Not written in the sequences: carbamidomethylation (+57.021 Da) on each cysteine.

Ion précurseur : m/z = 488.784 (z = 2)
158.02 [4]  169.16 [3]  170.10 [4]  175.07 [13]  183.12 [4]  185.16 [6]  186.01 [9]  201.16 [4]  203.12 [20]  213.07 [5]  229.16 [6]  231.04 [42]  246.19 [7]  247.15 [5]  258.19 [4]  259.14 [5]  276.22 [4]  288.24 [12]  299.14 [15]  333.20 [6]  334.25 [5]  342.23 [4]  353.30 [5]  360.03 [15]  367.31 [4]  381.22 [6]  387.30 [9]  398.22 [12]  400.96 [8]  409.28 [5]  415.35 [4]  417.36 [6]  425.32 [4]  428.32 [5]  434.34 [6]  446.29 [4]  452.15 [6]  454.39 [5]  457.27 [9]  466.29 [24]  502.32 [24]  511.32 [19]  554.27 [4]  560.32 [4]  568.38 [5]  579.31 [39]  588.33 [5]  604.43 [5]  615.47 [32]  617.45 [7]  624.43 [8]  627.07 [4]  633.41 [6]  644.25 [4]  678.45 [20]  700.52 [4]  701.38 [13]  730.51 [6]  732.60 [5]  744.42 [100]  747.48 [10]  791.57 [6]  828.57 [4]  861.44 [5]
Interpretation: ANLVIGAYR
Reliability: very strong
Formula: C44H73N13O12 | Theoretical neutral mass: 975.5502 Da | Share of listed intensity explained: 26%
Ions assigned:
169.16: b2-NH3
175.07: y1
186.01: b2
299.14: b3
381.22: b4-NH3
398.22: b4
409.28: y3
466.29: y4
511.32: b5
568.38: b6
579.31: y5
678.45: y6

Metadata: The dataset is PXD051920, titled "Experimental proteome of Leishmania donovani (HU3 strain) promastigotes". The biological material was derived from Leishmania donovani. Mid-log promastigotes lysed in SDS/urea buffer; S-Trap trypsin digestion or short-run SDS-PAGE in-gel digestion with trypsin or chymotrypsin; C18 desalting; nanoLC (180 min gradient, C18) on LTQ-Orbitrap Velos Pro, top-20 DDA with dynamic exclusion. Recorded for this sample: strain: HU3; material: promastigote cells; time: mid-logarithmic growth phase; medium: RPMI with 10% fetal bovine serum and hemin. Proteins were digested with trypsin. Acquisition instrument: LTQ Orbitrap Velos. Fragment masses are of low resolution, good to about 0.5 m/z.